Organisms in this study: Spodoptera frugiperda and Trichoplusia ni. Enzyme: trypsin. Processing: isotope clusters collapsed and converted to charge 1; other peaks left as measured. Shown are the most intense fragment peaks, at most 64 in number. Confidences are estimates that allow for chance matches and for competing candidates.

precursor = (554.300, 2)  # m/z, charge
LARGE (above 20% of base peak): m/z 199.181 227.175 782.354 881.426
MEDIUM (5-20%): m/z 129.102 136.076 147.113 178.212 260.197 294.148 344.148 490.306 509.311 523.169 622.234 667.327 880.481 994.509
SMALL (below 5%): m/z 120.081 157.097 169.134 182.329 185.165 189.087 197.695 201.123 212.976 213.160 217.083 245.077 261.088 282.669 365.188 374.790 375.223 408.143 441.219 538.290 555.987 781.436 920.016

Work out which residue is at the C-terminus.
That is lysine (K).

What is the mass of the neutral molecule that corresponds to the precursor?
Subtract 1.00728 from the m/z and multiply the result by 2: 1106.585 Da.

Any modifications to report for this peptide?
The answer is no.

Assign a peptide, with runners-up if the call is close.
LIVDEYDIK [very strong]

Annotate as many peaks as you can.
129.102 y1-18, 136.076 Y immonium, 147.113 y1, 185.165 IV-28 internal, 199.181 a2, 213.160 IV internal, 217.083 DE-28 internal, 227.175 b2, 245.077 DE internal, 260.197 y2, 344.148 VDE internal, 375.223 y3, 408.143 DEY internal, 441.219 y7^2+, 523.169 DEYD internal, 538.290 y4, 667.327 y5, 782.354 y6, 881.426 y7, 994.509 y8